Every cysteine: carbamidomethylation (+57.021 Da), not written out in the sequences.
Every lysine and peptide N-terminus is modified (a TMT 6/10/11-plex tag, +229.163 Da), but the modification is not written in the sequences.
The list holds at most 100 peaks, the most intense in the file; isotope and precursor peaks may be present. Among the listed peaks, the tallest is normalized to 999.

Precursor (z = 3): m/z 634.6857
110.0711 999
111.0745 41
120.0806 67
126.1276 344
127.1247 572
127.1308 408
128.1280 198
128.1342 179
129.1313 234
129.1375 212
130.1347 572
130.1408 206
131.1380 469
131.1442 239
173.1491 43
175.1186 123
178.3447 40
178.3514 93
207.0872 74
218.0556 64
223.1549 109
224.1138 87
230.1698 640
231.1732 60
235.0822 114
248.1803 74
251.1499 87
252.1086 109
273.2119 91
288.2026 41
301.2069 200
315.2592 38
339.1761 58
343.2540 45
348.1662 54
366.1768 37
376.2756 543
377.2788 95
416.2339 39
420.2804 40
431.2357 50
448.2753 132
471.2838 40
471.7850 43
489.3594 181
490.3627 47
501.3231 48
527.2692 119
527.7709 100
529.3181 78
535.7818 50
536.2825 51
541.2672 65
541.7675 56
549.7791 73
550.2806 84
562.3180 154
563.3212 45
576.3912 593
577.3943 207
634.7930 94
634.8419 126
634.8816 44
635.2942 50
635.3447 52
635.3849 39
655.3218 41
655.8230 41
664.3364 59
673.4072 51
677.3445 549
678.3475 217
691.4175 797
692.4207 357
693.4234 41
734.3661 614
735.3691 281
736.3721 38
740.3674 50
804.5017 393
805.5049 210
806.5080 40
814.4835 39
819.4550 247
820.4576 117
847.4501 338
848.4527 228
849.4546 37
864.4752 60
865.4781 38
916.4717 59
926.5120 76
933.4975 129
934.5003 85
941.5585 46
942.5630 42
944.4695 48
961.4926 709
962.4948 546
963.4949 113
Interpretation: AFNDGLNHLDSLK
Confidence: 99%
Modifications: only the fixed ones
Formula: C79[13C]8H138N20[15N]2O25
Intensity explained: 87%
Cleavages seen: 12 of 12
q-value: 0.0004
Termini: one end was not made by the enzyme
Order taken from the database: none
Peak assignments: 110.0711 H immonium, 111.0745 H immonium isotope, 120.0806 F immonium, 126.1276 reporter ion, 127.1247 reporter ion, 127.1308 reporter ion, 128.1280 reporter ion, 128.1342 reporter ion, 129.1313 reporter ion, 129.1375 reporter ion, 130.1347 reporter ion, 130.1408 reporter ion, 131.1380 reporter ion, 131.1442 reporter ion, 223.1549 int. HL-CO, 224.1138 int. NH-CO, 230.1698 whole tag, 231.1732 whole tag isotope, 251.1499 int. HL, 252.1086 int. NH, 273.2119 a1, 301.2069 b1, 366.1768 int. HLD, 376.2756 y1, 377.2788 y1 isotope, 420.2804 a2, 448.2753 b2, 471.2838 y6++, 471.7850 y6++ isotope, 489.3594 y2, 490.3627 y2 isotope, 541.2672 b8-NH3++, 541.7675 b8-NH3++ isotope, 549.7791 b8++, 550.2806 b8++ isotope, 562.3180 b3, 563.3212 b3 isotope, 576.3912 y3, 577.3943 y3 isotope, 655.3218 b10-NH3++, 655.8230 b10-NH3++ isotope, 673.4072 y4-H2O, 677.3445 b4, 678.3475 b4 isotope, 691.4175 y4, 692.4207 y4 isotope, 693.4234 y4 2nd isotope, 734.3661 b5, 735.3691 b5 isotope, 736.3721 b5 2nd isotope, 804.5017 y5, 805.5049 y5 isotope, 806.5080 y5 2nd isotope, 819.4550 a6, 820.4576 a6 isotope, 847.4501 b6, 848.4527 b6 isotope, 849.4546 b6 2nd isotope, 933.4975 a7, 934.5003 a7 isotope, 941.5585 y6, 942.5630 y6 isotope, 944.4695 b7-NH3, 961.4926 b7, 962.4948 b7 isotope, 963.4949 b7 2nd isotope

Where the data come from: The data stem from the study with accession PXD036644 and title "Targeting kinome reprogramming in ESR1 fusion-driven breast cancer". The study's record names Homo sapiens and Mus musculus. Experimental condition: material: patient-derived xenograft tumor; clinical group: ER-positive breast cancer; fraction: 05. The protease here was trypsin. How were the spectra acquired? On LTQ Orbitrap, using HCD.